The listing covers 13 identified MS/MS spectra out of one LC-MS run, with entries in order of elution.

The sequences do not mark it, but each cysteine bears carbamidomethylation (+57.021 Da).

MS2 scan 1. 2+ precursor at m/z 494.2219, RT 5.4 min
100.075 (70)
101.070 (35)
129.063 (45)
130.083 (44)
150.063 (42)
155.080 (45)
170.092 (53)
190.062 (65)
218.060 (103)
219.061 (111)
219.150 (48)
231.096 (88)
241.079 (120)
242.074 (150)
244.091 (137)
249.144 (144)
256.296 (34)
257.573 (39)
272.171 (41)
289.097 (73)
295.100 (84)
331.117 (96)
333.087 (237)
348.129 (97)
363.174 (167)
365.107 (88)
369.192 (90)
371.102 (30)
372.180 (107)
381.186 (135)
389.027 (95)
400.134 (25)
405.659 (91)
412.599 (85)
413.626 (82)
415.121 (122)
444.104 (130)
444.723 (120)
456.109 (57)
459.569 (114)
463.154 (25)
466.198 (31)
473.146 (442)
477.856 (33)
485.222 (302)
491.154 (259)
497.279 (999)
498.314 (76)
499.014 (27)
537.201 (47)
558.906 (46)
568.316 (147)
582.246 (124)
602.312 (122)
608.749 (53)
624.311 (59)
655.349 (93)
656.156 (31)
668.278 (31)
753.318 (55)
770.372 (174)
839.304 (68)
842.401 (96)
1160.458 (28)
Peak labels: {"y5": 497.279, "y5++": 249.144, "y6 +A": 568.316, "y7 +S": 655.349, "y8 +D": 770.372, "b2 +GC": 218.060, "b3 +D": 333.087, "b5 +SA": 491.154, "b5-H2O": 473.146, "a2": 190.062, "p-H2O++": 485.222, "int(PG)": 155.080}
Peptide: GCDSAPGPAR (strong, 90%)
Protein match: EZH inhibitory protein (EZHIP, Q86X51)

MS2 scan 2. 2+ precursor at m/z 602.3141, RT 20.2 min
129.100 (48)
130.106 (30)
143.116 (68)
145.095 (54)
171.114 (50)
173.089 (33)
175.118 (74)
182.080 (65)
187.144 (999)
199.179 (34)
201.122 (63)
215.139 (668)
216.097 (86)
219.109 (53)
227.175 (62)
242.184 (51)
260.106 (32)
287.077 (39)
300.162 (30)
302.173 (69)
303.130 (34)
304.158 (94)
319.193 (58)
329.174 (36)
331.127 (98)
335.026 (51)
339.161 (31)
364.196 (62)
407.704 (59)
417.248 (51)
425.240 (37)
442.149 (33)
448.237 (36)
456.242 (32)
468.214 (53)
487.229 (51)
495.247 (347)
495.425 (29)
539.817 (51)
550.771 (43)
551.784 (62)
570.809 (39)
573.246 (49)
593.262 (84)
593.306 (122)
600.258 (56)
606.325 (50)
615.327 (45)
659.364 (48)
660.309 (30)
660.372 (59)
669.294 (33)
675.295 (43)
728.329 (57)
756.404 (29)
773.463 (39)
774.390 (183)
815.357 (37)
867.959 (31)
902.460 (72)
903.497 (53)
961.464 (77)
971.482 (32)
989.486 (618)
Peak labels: {"y1 +R": 175.118, "y2 +E": 304.158, "y3 +L": 417.248, "y5 +EI": 659.364, "y6 +D": 774.390, "y7 +Q": 902.460, "y8 +S": 989.486, "y8++": 495.247, "y9++ +I": 551.784, "b2 +TI": 215.139, "b3 +S": 302.173, "y8-H2O": 971.482, "a2": 187.144, "p-H2O++": 593.306, "int(IL-CO)": 199.179, "int(IS)": 201.122, "int(SQ)": 216.097, "int(IL)": 227.175}
Peptide: TISQDEILER (very strong, 99%)
Protein match: Peroxisomal bifunctional enzyme (EHHADH, Q08426)

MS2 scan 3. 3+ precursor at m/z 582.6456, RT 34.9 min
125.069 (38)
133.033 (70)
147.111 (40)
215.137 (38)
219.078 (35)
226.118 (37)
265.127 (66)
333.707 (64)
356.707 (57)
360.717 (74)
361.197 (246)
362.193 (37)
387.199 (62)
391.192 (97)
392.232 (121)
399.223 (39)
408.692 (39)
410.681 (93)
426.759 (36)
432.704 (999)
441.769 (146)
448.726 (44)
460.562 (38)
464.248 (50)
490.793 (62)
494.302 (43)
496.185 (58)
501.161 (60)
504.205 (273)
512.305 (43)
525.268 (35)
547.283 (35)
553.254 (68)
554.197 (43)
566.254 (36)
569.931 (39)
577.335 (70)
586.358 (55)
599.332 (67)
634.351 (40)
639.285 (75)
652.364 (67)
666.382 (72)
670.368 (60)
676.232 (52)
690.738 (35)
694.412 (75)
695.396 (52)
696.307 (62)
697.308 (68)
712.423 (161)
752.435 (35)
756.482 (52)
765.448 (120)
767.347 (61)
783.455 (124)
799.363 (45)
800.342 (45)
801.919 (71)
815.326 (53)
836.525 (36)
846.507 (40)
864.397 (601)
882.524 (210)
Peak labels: {"y2 +WR": 361.197, "y4 +YD": 639.285, "y5 +G": 696.307, "y6 +A": 767.347, "y7 +P": 864.397, "y7++": 432.704, "b5": 512.305, "b7 +TV": 712.423, "b8 +A": 783.455, "b9 +V": 882.524, "b5-H2O": 494.302, "b7-H2O": 694.412, "b8-H2O": 765.448, "int(PAG)": 226.118, "int(PTVT)": 399.223, "int(PAGYD)": 504.205}
Peptide: LPTVTTVAVPAGYDWR (very strong, 99%)
Protein match: Alanine--glyoxylate aminotransferase (AGXT, P21549)

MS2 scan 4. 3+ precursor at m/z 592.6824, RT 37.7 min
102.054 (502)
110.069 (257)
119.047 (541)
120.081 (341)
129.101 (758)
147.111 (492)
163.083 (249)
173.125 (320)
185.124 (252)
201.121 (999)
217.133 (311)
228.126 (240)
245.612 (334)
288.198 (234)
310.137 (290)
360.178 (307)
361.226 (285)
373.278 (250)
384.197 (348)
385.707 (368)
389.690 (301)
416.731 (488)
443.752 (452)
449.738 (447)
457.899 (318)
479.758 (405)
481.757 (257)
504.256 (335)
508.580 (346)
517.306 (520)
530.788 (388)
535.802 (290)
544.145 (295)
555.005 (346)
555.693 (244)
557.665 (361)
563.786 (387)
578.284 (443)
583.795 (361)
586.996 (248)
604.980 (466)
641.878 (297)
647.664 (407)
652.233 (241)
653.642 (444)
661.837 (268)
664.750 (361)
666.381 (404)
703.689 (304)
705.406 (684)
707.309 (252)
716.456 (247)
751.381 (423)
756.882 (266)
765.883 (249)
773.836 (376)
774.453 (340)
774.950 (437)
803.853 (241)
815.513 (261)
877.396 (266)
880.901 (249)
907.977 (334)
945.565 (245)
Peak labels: {"y1 +K": 147.111, "y6": 716.456, "y7 +V": 815.513, "y11++": 641.878, "y13++ +HK": 774.453, "b7++": 416.731, "b9++ +EV": 530.788, "y1-H2O": 129.101, "a2": 201.121, "p-NH3+++": 586.996, "imm. E": 102.054, "imm. H": 110.069, "y13++ M+1": 774.950}
Peptide: DLHKPIQEVIIELTK (strong, 90%)
Protein match: All-trans-retinol dehydrogenase [NAD(+)] ADH4 (ADH4, P08319)

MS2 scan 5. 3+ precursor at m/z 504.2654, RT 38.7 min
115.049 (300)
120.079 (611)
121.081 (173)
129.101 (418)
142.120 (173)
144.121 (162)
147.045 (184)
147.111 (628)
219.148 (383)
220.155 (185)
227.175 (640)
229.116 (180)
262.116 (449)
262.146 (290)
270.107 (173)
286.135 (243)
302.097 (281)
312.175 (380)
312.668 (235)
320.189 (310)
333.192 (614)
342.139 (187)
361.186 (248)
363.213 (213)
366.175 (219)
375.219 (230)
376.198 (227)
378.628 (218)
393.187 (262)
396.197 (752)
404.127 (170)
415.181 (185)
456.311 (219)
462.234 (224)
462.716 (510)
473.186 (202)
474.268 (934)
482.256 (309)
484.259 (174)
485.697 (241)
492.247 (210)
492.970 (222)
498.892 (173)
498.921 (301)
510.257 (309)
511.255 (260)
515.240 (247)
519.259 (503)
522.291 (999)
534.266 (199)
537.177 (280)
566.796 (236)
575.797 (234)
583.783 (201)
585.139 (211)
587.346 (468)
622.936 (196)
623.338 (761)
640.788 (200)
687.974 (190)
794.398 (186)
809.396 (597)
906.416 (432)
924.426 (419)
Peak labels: {"y1 +K": 147.111, "y3 +EV": 375.219, "y4 +F": 522.291, "y5 +T": 623.338, "y5++": 312.175, "y7 +GE": 809.396, "y8 +D": 924.426, "y8++": 462.716, "y9++ +L": 519.259, "y10++ +L": 575.797, "b2 +GG": 115.049, "b3 +F": 262.116, "b4 +V": 361.186, "b5 +L": 474.268, "b6 +L": 587.346, "y1-H2O": 129.101, "y7-H2O++": 396.197, "y8-H2O": 906.416, "y9-H2O++": 510.257, "y10-H2O++": 566.796, "a4": 333.192, "int(LL)": 227.175, "int(LD)": 229.116, "int(LDG)": 286.135, "int(DGE)": 302.097, "int(LDGE)": 415.181, "imm. F": 120.079, "imm. F M+1": 121.081}
Peptide: GGFVLLDGETFEVK (very strong, 99%)
Protein match: Methanethiol oxidase (SELENBP1, Q13228)

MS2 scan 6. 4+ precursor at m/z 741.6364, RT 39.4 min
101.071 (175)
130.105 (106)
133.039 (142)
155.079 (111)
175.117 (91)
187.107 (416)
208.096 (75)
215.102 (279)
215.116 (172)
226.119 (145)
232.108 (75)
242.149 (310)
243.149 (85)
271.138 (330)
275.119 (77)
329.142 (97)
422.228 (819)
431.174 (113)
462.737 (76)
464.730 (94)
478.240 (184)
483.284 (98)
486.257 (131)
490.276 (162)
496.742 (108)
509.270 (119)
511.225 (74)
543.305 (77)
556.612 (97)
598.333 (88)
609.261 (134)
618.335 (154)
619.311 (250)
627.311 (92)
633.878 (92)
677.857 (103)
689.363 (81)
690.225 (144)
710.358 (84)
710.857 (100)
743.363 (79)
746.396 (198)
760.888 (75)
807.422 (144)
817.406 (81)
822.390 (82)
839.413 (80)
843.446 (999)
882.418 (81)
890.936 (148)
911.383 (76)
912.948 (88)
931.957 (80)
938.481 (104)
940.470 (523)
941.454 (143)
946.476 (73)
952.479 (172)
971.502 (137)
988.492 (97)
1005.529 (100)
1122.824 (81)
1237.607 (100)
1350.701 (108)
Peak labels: {"y1 +R": 175.117, "y4 +IMA": 490.276, "y6 +GA": 618.335, "y7 +A": 689.363, "y8 +G": 746.396, "y9 +P": 843.446, "y9++": 422.228, "y10 +Q": 971.502, "y10++": 486.257, "y14++": 677.857, "y16++ +CV": 807.422, "b2 +DV": 215.102, "b3 +N": 329.142, "b5 +LR": 598.333, "b8 +PEQ": 952.479, "b11 +LGD": 1237.607, "b11++": 619.311, "b12 +I": 1350.701, "b16++": 890.936, "b17++ +V": 940.470, "y18-NH3++": 912.948, "y19-NH3++": 941.454, "b16-NH3++": 882.418, "b17-NH3++": 931.957, "b18-NH3++": 988.492, "a2": 187.107, "int(PG)": 155.079, "int(QP)": 226.119, "int(QL)": 242.149, "int(VGN)": 271.138, "imm. Q": 101.071}
Peptide: DVNLRPEQLGDICVGNVLQPGAGAIMAR (very strong, 99%)
Protein match: 3-ketoacyl-CoA thiolase, peroxisomal (ACAA1, P09110)

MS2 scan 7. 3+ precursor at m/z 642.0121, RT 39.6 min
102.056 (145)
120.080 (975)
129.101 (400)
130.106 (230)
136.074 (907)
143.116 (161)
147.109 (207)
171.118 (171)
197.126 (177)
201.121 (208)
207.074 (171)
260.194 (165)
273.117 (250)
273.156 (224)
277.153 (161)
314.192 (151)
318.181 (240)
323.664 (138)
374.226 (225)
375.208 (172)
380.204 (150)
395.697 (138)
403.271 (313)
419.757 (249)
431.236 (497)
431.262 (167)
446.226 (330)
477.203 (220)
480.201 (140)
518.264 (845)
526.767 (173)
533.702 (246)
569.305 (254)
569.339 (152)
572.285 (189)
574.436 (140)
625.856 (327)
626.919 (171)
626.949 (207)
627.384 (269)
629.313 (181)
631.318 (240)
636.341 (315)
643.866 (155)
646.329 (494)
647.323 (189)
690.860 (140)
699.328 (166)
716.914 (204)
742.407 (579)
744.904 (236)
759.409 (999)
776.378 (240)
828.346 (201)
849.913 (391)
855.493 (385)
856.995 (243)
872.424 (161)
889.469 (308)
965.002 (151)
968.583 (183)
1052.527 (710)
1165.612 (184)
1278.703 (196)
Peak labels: {"y4": 431.236, "y5 +S": 518.264, "y6 +Q": 646.329, "y6++": 323.664, "y7 +L": 759.409, "y7++": 380.204, "b5": 629.313, "b6 +F": 776.378, "b7 +L": 889.469, "b8 +Y": 1052.527, "b8++": 526.767, "b9 +L": 1165.612, "b10 +L": 1278.703, "b7-NH3": 872.424, "p-NH3+++": 636.341, "int(QSG)": 273.117, "int(LY)": 277.153, "imm. E": 102.056, "imm. F": 120.080, "imm. Y": 136.074}
Peptide: KEEELFLYLLQSGQAR (very strong, 99%)
Protein match: Peroxisomal bifunctional enzyme (EHHADH, Q08426)

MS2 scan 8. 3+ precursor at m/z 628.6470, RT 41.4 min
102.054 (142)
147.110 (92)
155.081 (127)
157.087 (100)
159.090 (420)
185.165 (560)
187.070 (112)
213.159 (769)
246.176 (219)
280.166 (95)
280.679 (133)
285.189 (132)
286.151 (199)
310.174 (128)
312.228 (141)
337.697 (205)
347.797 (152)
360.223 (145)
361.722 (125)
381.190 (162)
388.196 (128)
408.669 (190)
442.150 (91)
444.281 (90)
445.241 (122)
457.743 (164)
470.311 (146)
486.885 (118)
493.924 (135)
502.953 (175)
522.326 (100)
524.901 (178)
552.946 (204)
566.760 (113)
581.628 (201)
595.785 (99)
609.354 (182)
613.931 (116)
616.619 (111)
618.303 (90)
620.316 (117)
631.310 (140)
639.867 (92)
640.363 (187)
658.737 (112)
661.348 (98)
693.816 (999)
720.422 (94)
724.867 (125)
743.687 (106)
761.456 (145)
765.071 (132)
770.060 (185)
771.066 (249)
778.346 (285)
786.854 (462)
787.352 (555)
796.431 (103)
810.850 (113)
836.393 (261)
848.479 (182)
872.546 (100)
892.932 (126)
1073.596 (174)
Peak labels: {"y3 +NVK": 360.223, "y11++": 693.816, "y12++ +W": 786.854, "y13++ +V": 836.393, "y14++ +L": 892.932, "b2 +VL": 213.159, "b3 +V": 312.228, "y12-NH3++": 778.346, "a2": 185.165, "imm. W": 159.090, "y12++ M+1": 787.352}
Peptide: VLVWPCDMSHWLNVK (very strong, 99%)
Protein match: UDP-glucuronosyltransferase 2A3 (UGT2A3, Q6UWM9)

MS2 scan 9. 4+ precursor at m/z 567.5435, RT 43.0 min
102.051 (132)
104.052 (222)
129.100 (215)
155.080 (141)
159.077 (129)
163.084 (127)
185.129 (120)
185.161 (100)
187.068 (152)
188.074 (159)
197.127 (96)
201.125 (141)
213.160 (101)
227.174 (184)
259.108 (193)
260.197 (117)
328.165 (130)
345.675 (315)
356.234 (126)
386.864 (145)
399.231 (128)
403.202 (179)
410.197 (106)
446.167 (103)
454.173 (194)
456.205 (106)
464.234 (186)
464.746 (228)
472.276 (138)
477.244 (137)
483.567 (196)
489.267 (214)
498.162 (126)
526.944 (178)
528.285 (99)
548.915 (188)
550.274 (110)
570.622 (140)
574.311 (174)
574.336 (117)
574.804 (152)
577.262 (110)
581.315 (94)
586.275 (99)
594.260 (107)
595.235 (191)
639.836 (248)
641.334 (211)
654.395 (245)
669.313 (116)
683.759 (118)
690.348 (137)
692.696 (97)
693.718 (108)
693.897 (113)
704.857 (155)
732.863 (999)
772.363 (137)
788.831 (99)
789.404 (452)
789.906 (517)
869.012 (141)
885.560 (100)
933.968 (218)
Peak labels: {"y2 +IK": 260.197, "y10++": 574.311, "y11++ +M": 639.836, "y13++ +GE": 732.863, "y14++ +L": 789.404, "y17++ +SAM": 933.968, "b7": 690.348, "int(ISAM)": 403.202, "imm. M": 104.052, "y14++ M+1": 789.906}
Peptide: SSLISAMLGEMENVHGHITIK (strong, 90%)
Protein match: ATP-binding cassette sub-family C member 2 (ABCC2, Q92887)

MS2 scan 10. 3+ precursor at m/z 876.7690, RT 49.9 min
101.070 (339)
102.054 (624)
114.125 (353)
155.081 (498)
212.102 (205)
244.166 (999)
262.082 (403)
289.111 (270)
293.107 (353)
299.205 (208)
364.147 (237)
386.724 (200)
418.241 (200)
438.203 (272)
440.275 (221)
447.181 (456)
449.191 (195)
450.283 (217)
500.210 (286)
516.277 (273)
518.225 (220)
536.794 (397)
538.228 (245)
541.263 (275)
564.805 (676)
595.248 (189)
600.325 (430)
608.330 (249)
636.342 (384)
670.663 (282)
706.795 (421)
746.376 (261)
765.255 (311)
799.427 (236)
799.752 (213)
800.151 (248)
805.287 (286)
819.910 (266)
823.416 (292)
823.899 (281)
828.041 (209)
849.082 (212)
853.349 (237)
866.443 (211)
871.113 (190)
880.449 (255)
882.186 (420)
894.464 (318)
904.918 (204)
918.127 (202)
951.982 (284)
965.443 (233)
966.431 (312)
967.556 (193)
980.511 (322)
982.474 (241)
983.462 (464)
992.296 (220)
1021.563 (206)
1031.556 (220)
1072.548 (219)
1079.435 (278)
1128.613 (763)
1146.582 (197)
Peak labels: {"y2 +PK": 244.166, "y9": 1031.556, "y9++": 516.277, "y10 +P": 1128.613, "y10++": 564.805, "y11++ +A": 600.325, "y13++ +YE": 746.376, "y15++ +PG": 823.416, "b2 +M[Oxidation]N": 262.082, "b4 +YI": 538.228, "b5 +G": 595.248, "b8 +QFL": 983.462, "b7-NH3": 853.349, "b8-H2O": 965.443, "b8-NH3": 966.431, "int(YEA)": 364.147, "int(PGYE)": 447.181, "int(PGYEA)": 518.225, "imm. Q": 101.070, "imm. E": 102.054}
Peptide: M[Oxidation]NYIGQFLPGYEAPAFMDPLLPK (strong, 90%)
Protein match: 4-hydroxyphenylpyruvate dioxygenase (HPD, P32754)

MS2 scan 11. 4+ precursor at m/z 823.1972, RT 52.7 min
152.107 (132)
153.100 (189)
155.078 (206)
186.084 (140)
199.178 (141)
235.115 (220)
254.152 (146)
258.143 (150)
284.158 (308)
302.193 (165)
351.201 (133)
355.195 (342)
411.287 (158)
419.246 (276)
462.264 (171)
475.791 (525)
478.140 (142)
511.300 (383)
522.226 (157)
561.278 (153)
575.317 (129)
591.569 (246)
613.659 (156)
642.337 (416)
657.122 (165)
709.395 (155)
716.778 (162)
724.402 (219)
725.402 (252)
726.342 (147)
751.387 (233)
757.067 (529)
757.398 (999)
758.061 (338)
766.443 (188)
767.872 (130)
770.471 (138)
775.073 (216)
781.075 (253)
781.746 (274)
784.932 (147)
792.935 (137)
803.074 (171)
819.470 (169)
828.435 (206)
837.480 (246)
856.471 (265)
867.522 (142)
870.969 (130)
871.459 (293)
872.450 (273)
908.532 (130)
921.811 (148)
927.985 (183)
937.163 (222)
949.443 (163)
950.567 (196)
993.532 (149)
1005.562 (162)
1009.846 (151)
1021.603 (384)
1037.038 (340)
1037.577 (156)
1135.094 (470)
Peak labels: {"y5": 642.337, "y10++": 575.317, "y15++": 871.459, "y16++ +L": 927.985, "y17++ +M": 993.532, "y18++ +S": 1037.038, "y20++ +PV": 1135.094, "y20+++": 757.067, "b3 +GPV": 254.152, "b4 +T": 355.195, "b8": 724.402, "b9 +L": 837.480, "b10 +L": 950.567, "b11 +A": 1021.603, "b9-H2O": 819.470, "y20+++ M+1": 757.398}
Peptide: GPVTNAAILLAPVSMLSSDFRPSLPLPHFNK (strong, 90%)
Protein match: WD repeat-containing protein 18 (WDR18, Q9BV38)

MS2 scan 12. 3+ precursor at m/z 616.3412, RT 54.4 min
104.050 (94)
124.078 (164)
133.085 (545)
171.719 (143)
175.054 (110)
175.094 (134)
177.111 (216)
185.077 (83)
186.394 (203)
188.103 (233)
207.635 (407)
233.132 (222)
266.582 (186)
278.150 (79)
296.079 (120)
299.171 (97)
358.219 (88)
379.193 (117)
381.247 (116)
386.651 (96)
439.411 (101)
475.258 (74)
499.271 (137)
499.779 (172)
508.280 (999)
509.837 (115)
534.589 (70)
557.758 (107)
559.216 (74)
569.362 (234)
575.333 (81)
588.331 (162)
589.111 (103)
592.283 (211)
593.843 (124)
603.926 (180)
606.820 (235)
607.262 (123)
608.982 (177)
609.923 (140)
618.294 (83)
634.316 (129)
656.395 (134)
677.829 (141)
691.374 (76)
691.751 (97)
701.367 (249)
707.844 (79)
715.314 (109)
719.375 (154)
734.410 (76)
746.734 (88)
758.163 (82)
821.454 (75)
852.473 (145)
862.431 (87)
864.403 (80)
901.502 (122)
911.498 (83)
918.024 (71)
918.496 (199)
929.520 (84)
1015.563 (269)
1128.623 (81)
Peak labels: {"y7": 821.454, "y8 +P": 918.496, "y9 +P": 1015.563, "y9++": 508.280, "y10 +L": 1128.623, "b4": 475.258, "b5 +L": 588.331, "b6 +M": 719.375, "b8 +LP": 929.520, "y9-H2O++": 499.271, "y13-H2O++": 734.410, "b6-H2O": 701.367, "b8-H2O": 911.498, "a2": 233.132, "imm. M": 104.050}
Peptide: M[Oxidation]LTLLMLPPTFGDLLR (strong, 85%); another sequence or form (very weak, 15%)
Protein match: Cocaine esterase (CES2, O00748)

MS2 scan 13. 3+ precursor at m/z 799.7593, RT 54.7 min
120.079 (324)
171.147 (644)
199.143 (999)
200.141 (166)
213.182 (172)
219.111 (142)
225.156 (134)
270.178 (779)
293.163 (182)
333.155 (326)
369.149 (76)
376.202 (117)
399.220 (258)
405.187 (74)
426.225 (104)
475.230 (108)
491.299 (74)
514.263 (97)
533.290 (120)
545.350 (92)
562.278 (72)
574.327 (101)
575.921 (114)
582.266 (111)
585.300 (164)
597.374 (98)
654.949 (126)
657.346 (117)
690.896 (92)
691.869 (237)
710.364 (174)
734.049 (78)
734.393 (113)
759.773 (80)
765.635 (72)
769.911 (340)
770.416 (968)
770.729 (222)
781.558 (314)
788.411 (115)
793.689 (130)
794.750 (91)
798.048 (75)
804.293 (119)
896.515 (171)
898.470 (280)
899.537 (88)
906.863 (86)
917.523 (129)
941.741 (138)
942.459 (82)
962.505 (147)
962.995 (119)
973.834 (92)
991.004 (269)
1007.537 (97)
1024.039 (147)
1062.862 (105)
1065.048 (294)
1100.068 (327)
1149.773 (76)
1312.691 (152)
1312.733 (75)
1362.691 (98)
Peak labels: {"y5": 533.290, "y8 +ILH": 896.515, "y13++": 691.869, "y15++ +GV": 769.911, "y17++ +WA": 898.470, "y18++ +Q": 962.505, "y19++ +G": 991.004, "y21++ +AF": 1100.068, "b2 +VV": 199.143, "b3 +A": 270.178, "b7": 788.411, "b6-NH3": 585.300, "a2": 171.147, "int(AF)": 219.111, "int(FGQ)": 333.155, "imm. F": 120.079}
Peptide: VVAFGQWAGVAGMINILHGMGLR (strong, 90%)
Protein match: Alpha-aminoadipic semialdehyde synthase, mitochondrial (AASS, Q9UDR5)

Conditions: Organism of origin: Homo sapiens. Proteomic effects of CRISPR/Cas9-mediated POR knockdown in the human hepatic cell line HepaRG were studied. Two independent POR knockdown lines were compared with a vector control line using label-free LC-MS/MS, with three biological replicates each. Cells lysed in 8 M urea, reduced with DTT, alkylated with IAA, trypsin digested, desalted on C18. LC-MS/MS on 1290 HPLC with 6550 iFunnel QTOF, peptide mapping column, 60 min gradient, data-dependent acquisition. Conditions of this sample: strain: HepaRG; material: differentiated HepaRG cells; genotype: vector control. Proteins were proteolysed with trypsin. Instrument = 6550 iFunnel Q-TOF LC/MS.